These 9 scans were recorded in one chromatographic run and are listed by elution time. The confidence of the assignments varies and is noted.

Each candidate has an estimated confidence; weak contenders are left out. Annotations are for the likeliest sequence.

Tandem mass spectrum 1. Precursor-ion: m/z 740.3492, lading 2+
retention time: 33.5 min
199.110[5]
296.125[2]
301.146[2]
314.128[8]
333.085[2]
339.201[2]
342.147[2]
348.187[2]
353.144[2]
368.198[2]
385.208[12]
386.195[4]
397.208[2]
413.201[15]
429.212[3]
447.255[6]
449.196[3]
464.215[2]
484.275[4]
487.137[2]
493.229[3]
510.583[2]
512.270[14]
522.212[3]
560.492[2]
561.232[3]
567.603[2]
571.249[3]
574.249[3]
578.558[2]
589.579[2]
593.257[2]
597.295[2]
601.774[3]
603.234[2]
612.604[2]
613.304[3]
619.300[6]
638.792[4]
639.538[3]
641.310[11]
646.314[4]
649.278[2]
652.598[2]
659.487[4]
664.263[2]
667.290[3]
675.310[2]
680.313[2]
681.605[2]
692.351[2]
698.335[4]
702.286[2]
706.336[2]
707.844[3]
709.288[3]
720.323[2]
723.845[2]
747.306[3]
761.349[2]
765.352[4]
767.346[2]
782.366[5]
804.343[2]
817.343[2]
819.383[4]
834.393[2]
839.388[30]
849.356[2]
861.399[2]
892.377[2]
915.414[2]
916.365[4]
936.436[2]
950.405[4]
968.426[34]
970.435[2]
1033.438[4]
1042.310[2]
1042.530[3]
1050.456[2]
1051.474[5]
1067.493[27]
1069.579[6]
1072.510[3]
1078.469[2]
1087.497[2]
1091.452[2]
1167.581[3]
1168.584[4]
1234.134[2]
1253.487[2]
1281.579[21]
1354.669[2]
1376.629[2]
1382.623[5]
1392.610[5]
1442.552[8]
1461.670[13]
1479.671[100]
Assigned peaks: 348.187: y(3) +SNK, 447.255: y(4) +V, 619.300: y(6) +GD, 782.366: y(7) +Y, 839.388: y(8) +G, 968.426: y(9) +E, 1067.493: y(10) +V, 1281.579: y(12) +DV, 1382.623: y(13) +T, 199.110: b(2) +PT, 413.201: b(4) +DV, 512.270: b(5) +V, 641.310: b(6) +E, 698.335: b(7) +G, 861.399: b(8) +Y, 1033.438: b(10) +GD, 765.352: y(7)-NH3, 950.405: y(9)-H2O, 1050.456: y(10)-NH3, 296.125: b(3)-H2O, 680.313: b(7)-H2O, 385.208: a(4), 484.275: a(5)
Sequence: PTDVVEGYGDVSNK
Estimated probability: 0.99
Not ruled out: n/a
Precursor mass error: -3.4 ppm | Specificity: one end was not made by the enzyme | Order not fixed by the main ion series: D3-V4, G9-D10, S12-K14

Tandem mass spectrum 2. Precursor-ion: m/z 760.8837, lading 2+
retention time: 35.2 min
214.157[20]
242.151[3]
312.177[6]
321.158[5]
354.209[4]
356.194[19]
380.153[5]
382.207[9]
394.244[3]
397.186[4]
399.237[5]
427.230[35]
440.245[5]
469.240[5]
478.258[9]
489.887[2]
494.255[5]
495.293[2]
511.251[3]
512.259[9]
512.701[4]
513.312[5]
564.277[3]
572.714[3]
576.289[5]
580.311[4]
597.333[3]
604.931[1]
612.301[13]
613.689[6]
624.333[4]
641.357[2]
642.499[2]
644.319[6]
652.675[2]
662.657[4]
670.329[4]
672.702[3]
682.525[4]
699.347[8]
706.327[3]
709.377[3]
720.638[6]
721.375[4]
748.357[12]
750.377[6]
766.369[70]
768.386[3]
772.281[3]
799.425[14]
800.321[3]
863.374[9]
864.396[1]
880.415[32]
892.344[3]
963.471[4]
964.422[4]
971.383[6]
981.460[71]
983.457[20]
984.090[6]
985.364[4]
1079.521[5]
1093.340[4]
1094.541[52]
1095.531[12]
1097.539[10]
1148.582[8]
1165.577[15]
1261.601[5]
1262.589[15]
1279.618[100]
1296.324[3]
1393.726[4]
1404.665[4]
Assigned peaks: 511.251: y(4), 612.301: y(5) +T, 766.369: y(7) +PG, 880.415: y(8) +N, 981.460: y(9) +T, 1094.541: y(10) +I, 1165.577: y(11) +A, 1279.618: y(12) +N, 242.151: b(2) +[+57.0215]-AL, 356.194: b(3) +N, 427.230: b(4) +A, 641.357: b(6) +IT, 748.357: y(7)-H2O, 863.374: y(8)-NH3, 963.471: y(9)-H2O, 964.422: y(9)-NH3, 1261.601: y(12)-H2O, 1262.589: y(12)-NH3, 624.333: b(6)-NH3, 214.157: a(2), 399.237: a(4)
Sequence: [+57.0215]-ALNAITNPGTNSYK
Estimated probability: 0.70
Not ruled out: other (0.30)

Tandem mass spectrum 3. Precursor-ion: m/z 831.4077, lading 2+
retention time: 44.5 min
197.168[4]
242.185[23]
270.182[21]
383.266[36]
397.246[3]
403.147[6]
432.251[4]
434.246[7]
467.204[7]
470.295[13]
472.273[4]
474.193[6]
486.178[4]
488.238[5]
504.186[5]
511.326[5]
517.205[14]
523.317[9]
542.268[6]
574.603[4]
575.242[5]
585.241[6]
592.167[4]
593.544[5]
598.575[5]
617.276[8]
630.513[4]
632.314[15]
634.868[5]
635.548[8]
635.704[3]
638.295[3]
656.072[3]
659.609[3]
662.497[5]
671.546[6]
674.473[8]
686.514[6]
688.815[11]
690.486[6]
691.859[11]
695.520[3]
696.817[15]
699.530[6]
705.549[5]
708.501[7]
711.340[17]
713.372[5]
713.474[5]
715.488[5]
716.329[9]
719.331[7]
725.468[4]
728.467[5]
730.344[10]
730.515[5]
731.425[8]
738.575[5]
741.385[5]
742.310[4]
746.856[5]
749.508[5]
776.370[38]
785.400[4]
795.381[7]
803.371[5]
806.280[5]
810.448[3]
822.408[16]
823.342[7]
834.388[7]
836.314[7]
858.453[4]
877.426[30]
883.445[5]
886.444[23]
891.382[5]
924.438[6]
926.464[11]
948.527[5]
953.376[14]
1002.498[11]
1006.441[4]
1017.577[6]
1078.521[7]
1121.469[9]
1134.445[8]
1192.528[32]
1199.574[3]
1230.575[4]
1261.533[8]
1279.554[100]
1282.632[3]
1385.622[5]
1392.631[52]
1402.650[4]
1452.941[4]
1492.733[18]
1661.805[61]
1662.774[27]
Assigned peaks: 432.251: y(4), 632.314: y(6) +AE, 776.370: y(8) +GS, 877.426: y(9) +T, 1121.469: y(11) +DE, 1192.528: y(12) +A, 1279.554: y(13) +S, 1392.631: y(14) +I, 696.817: y(14)++, 270.182: b(2) +[+57.0215]-IV, 383.266: b(3) +I, 470.295: b(4) +S, 785.400: b(7) +ADE, 886.444: b(8) +T, 1230.575: b(12), 1261.533: y(13)-H2O, 523.317: b(5)-H2O, 242.185: a(2), 858.453: a(8), 822.408: p-H2O++, 1661.805: p
Sequence: [+57.0215]-IVISADETGSAEDVAK
Estimated probability: 0.40
Not ruled out: other (0.60)

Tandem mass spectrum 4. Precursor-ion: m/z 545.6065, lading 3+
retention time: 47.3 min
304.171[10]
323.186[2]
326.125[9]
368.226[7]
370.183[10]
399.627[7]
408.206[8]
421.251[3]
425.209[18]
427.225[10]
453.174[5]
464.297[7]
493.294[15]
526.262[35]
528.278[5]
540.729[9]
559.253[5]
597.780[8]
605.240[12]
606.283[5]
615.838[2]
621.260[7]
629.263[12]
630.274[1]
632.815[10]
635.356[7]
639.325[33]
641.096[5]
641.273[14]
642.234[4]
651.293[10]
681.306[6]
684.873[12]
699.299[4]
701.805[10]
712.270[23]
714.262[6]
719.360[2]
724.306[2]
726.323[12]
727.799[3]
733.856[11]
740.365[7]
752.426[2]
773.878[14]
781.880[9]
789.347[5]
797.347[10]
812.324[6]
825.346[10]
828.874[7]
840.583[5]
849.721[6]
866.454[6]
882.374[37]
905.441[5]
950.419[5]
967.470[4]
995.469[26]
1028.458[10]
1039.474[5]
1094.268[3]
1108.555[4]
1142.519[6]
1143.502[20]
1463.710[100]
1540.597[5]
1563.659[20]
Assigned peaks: 425.209: y(3) +YSR, 526.262: y(4) +T, 752.426: y(6) +IL, 1142.519: y(9) +DC[+57.0215]D, 1463.710: y(12) +ALH, 781.880: y(13)++ +V, 882.374: b(8), 995.469: b(9) +I, 1108.555: b(10) +L, 967.470: a(9)
Sequence: AVALHDC[+57.0215]DILTYSR via the M+1 peak
Estimated probability: 0.98
Not ruled out: n/a
Order not fixed by the main ion series: A3-H5, D6-D8, Y12-R14

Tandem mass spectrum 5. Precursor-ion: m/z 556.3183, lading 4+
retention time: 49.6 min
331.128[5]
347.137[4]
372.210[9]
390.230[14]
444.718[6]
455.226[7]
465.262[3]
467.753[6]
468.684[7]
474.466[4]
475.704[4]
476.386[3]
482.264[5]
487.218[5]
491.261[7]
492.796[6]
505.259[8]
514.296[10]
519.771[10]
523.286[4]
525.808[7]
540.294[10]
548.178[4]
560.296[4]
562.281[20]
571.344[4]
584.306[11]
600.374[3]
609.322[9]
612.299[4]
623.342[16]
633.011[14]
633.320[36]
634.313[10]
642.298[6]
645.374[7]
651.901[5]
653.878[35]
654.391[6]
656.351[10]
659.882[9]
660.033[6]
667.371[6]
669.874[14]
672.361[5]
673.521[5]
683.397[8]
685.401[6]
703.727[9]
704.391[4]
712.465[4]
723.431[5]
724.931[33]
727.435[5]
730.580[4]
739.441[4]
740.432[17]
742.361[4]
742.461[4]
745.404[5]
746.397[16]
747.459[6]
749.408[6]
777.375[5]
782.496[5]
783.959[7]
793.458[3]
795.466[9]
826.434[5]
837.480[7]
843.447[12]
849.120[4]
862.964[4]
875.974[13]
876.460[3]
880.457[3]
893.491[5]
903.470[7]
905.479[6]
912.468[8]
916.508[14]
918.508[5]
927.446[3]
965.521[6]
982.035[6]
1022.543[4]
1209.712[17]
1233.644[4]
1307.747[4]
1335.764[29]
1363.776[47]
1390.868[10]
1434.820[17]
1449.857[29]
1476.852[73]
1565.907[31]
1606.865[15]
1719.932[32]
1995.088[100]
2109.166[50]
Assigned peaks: 390.230: y(4), 505.259: y(5) +D, 562.281: y(6) +G, 633.320: y(7) +A, 746.397: y(8) +L, 916.508: y(10) +GL, 609.322: y(18)+++, 633.011: y(19)+++ +A, 2109.166: y(21) +IV, 703.727: y(21)+++, 653.878: b(12)++, 1363.776: b(13) +G, 1476.852: b(14) +L, 795.466: b(15)++ +L, 826.434: y(16)-H2O++, 645.374: b(12)-NH3++, 612.299: int(PQTN[+0.9840]GL)
Sequence: LIVAVGRRPQTN[+0.9840]GLLAGDSGVK
Estimated probability: 0.80
Not ruled out: LIVAVGRRPQ[+0.9840]TNGLLAGDSGVK (0.05); other (0.15)

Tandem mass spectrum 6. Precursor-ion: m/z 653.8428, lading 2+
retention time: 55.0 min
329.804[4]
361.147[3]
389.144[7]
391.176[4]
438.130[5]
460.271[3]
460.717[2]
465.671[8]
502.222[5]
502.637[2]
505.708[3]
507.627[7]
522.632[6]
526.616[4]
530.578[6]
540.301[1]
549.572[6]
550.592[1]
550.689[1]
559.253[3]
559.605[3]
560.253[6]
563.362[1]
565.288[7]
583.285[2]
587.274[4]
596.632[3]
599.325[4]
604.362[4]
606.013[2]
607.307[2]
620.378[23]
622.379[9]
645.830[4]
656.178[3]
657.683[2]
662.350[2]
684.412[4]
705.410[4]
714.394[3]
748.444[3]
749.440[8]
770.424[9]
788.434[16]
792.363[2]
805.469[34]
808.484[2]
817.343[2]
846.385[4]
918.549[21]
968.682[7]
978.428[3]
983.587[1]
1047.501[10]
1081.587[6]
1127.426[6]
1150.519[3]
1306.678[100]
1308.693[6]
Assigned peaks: 563.362: y(4), 620.378: y(5) +G, 748.444: y(6) +Q, 805.469: y(7) +G, 918.549: y(8) +L, 389.144: b(4), 502.222: b(5) +L, 559.253: b(6) +G, 1047.501: b(10), 788.434: y(7)-NH3, 361.147: a(4), 1306.678: p
Sequence: GN[-17.0265]AYLGQGFRIK
Estimated probability: 0.70
Not ruled out: other (0.30)

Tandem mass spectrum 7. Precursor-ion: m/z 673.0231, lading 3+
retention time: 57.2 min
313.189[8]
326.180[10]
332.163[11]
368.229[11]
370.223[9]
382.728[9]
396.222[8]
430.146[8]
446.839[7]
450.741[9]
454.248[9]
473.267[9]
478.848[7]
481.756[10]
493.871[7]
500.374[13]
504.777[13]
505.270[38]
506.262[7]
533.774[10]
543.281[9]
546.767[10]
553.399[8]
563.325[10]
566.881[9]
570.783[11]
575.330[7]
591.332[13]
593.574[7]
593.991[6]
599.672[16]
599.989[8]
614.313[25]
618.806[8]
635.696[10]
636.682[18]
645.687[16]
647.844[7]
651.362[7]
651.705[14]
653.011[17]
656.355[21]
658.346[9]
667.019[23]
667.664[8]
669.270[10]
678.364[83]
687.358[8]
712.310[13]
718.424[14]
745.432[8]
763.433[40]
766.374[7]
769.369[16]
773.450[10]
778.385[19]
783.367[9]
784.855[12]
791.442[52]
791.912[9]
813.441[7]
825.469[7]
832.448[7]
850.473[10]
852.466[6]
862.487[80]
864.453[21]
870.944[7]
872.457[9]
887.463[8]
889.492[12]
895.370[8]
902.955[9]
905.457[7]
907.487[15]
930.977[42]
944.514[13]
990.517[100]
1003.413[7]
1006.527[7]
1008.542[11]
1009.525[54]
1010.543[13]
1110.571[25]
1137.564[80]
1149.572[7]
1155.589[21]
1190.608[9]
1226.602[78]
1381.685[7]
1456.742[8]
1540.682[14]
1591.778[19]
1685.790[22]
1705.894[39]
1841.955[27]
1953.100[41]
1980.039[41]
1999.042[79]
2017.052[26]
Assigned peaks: 591.332: y(5), 678.364: y(6) +S, 791.442: y(7) +I, 396.222: y(7)++, 862.487: y(8) +A, 1009.525: y(9) +M[+15.9949], 505.270: y(9)++, 1110.571: y(10) +T, 1591.778: y(15), 930.977: y(18)++ +GVL, 313.189: b(3) +[+57.0215]-VGV, 563.325: b(5) +LH, 763.433: b(7) +SL, 850.473: b(8) +S, 907.487: b(9) +G, 454.248: b(9)++, 1008.542: b(10) +T, 504.777: b(10)++, 1155.589: b(11) +M[+15.9949], 1226.602: b(12) +A, 778.385: b(15)++ +ISE, 773.450: y(7)-H2O, 473.267: y(9)-CH4SO++, 1149.572: y(11)-H2O, 618.806: y(12)-H2O++, 745.432: b(7)-H2O, 832.448: b(8)-H2O, 889.492: b(9)-H2O, 990.517: b(10)-H2O, 1137.564: b(11)-H2O, 769.369: b(15)-H2O++, 667.019: p-H2O+++, 2017.052: p, 332.163: int(M[+15.9949]AI)
Sequence: [+57.0215]-VGVLHSLSGTM[+15.9949]AISETTLK
Estimated probability: 0.40
Not ruled out: VGVLH[+57.0215]SLSGTM[+15.9949]AISETTLK (0.10); other (0.50)

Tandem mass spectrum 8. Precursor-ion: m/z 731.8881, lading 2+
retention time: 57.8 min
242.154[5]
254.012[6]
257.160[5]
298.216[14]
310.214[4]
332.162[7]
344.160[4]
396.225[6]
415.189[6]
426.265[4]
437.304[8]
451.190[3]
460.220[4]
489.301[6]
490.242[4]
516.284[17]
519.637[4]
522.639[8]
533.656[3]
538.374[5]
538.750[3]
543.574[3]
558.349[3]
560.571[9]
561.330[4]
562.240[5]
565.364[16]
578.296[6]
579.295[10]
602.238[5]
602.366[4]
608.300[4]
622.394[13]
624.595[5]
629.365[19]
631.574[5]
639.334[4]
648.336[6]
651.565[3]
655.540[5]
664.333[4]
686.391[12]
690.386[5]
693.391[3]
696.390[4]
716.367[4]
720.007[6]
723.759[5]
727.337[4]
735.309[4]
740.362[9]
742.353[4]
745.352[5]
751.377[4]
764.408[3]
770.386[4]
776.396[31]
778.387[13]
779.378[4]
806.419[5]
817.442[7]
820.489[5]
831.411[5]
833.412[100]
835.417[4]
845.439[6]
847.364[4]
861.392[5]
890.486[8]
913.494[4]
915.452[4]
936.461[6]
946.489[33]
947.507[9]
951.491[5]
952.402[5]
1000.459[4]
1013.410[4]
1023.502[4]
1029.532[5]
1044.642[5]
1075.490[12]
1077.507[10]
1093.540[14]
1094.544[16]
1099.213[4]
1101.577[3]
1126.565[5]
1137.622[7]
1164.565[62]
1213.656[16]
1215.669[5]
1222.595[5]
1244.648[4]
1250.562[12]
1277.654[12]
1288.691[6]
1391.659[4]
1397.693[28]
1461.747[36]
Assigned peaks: -
Sequence: no peptide assigned

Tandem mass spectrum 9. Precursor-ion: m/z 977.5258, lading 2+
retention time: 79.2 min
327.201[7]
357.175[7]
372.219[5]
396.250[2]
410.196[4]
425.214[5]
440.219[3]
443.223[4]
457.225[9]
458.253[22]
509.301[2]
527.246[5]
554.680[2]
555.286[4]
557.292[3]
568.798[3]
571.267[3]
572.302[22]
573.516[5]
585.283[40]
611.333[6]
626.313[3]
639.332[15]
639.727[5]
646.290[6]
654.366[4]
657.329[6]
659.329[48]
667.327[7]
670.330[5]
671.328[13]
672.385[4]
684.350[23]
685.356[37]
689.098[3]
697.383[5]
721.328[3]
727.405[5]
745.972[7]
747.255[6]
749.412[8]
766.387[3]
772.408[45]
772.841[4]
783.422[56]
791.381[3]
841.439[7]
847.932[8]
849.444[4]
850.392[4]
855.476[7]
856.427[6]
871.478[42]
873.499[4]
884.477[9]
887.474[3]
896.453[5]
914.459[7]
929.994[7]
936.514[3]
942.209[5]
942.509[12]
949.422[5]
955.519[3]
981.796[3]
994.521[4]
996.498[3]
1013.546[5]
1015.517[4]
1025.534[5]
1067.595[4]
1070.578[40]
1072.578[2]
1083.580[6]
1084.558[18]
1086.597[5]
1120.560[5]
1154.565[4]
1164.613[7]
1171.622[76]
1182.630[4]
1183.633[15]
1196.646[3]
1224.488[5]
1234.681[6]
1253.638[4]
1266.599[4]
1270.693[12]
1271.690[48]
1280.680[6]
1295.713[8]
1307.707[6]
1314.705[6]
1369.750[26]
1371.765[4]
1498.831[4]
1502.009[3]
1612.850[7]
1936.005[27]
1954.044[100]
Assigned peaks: 458.253: y(4), 572.302: y(5) +N, 659.329: y(6) +S, 772.408: y(7) +L, 871.478: y(8) +V, 942.509: y(9) +A, 1070.578: y(10) +Q, 1171.622: y(11) +T, 1270.693: y(12) +V, 1369.750: y(13) +V, 749.412: y(14)++ +Q, 1612.850: y(15) +D, 457.225: b(4), 585.283: b(5) +Q, 684.350: b(6) +V, 783.422: b(7) +V, 884.477: b(8) +T, 1083.580: b(10) +QA, 1182.630: b(11) +V, 1295.713: b(12) +L, 555.286: y(5)-NH3, 667.327: b(6)-NH3, 766.387: b(7)-NH3, 994.521: b(9)-H2O, 1164.613: b(11)-H2O, 557.292: a(5), 1954.044: p, 327.201: int(QVV), 357.175: int(LDQ)
Sequence: VELDQVVTQAVLSNPDVK
Estimated probability: 0.99
Not ruled out: n/a
Precursor mass error: -2.5 ppm | Specificity: one end was not made by the enzyme | Order not fixed by the main ion series: V1-L3, P15-K18

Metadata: Digest: trypsin. The experiment used timsTOF Pro as its mass spectrometer.